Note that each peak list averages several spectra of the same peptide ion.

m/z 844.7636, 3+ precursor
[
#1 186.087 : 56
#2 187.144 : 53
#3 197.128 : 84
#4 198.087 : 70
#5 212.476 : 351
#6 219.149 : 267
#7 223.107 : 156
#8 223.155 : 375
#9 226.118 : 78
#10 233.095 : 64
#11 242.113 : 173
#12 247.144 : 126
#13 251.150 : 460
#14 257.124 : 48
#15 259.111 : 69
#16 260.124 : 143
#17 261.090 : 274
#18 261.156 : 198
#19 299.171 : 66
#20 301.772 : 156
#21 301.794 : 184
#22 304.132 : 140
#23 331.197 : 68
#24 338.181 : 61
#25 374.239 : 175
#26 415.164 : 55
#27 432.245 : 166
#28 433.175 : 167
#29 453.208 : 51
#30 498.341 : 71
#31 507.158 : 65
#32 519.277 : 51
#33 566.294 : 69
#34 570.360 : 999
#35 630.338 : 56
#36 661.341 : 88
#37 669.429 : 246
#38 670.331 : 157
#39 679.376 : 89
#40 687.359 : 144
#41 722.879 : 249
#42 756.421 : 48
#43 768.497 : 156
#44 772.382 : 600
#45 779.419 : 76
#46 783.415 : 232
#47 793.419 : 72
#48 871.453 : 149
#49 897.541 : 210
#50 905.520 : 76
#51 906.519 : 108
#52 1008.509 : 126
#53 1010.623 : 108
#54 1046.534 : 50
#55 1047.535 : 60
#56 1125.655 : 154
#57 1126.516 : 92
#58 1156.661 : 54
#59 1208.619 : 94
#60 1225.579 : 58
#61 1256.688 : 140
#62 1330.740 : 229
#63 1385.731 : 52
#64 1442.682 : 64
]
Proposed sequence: HLSDLLNMSDVVSLHVPENPSTK
Estimated confidence: firm
Chemical formula: C109H178N30O37S
Calculated monoisotopic mass: 2531.2690 Da
Matched intensity: 27%
Bonds covered: 13 of 22
Protein match: D-3-phosphoglycerate dehydrogenase (serA, P0A9T0)
Location: 196-218
Fragment assignments: 223.155 is a2, 251.150 is b2, 338.181 is b3, 432.245 is y4, 433.175 is int. MSDV, 453.208 is b4, 566.294 is b5, 679.376 is b6, 772.382 is y7, 793.419 is b7, 871.453 is y8, 1008.509 is y9, 1126.516 is b10, 1208.619 is y11, 1225.579 is b11

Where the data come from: Sample: Escherichia coli. Peptide fragmentation: HCD.